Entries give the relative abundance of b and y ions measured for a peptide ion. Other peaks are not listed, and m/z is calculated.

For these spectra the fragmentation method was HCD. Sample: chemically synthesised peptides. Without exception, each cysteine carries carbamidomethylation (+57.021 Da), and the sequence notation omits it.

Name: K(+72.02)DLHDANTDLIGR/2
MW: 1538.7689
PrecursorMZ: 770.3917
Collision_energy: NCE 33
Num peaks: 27
175.119 12 y1
232.140 26 y2
316.150 32 b2
345.224 9 y3
429.234 20 b3
430.235 3 y8(2+)
458.309 34 y4
541.741 7 b9(2+)
556.278 59 y10(2+)
566.293 17 b4
573.336 6 y5
612.820 24 y11(2+)
670.334 8 y12(2+)
674.383 11 y6
681.320 21 b5
752.357 8 b6
788.426 25 y7
859.463 57 y8
866.400 5 b7
967.448 2 b8
974.490 100 y9
1082.475 15 b9
1111.549 43 y10
1195.559 6 b10
1224.633 10 y11
1308.643 3 b11
1339.660 5 y12

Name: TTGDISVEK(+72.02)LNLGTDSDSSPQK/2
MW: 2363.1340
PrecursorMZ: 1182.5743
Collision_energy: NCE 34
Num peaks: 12
203.103 30 b2
275.171 18 y2
372.224 100 y3
375.151 65 b4
459.256 19 y4
546.288 30 y5
748.347 18 y7
863.374 22 y8
1021.443 66 y10
1134.527 20 y11
1248.570 29 y12
1361.654 28 y13

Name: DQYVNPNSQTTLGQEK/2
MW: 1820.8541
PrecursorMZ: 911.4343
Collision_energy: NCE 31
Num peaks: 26
147.113 4 y1
244.093 100 b2
276.155 2 y2
404.214 1 y3
407.156 58 b3
461.235 15 y4
496.256 1 y9(2+)
506.225 11 b4
574.320 9 y5
601.804 7 y11(2+)
620.267 4 b5
658.826 1 y12(2+)
675.367 7 y6
708.360 1 y13(2+)
776.415 5 y7
831.363 1 b7
904.473 2 y8
918.395 1 b8
991.505 7 y9
1105.548 5 y10
1202.601 41 y11
1316.644 25 y12
1361.633 1 b12
1415.713 4 y13
1546.713 1 b14
1578.776 1 y14

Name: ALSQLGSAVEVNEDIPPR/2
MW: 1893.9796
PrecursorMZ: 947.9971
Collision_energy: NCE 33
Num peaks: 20
175.119 36 y1
185.128 34 b2
272.160 6 b3
272.172 8 y2
369.224 100 y3
400.219 14 b4
482.309 70 y4
513.303 7 b5
597.336 8 y5
726.378 5 y6
840.421 23 y7
912.479 5 y17(2+)
939.489 27 y8
1068.532 50 y9
1167.600 47 y10
1169.616 10 b12
1238.638 36 y11
1325.670 25 y12
1382.691 98 y13
1495.775 26 y14

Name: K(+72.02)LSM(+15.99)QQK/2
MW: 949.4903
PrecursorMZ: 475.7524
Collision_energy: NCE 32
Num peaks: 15
147.113 15 y1
274.641 1 b4(2+)
275.171 8 y2
314.207 17 b2
319.152 1 y5(2+)
338.670 3 b5(2+)
375.694 1 y6(2+)
401.239 9 b3
403.230 5 y3
548.275 2 b4
550.265 8 y4
637.297 100 y5
676.333 3 b5
750.381 27 y6
804.392 3 b6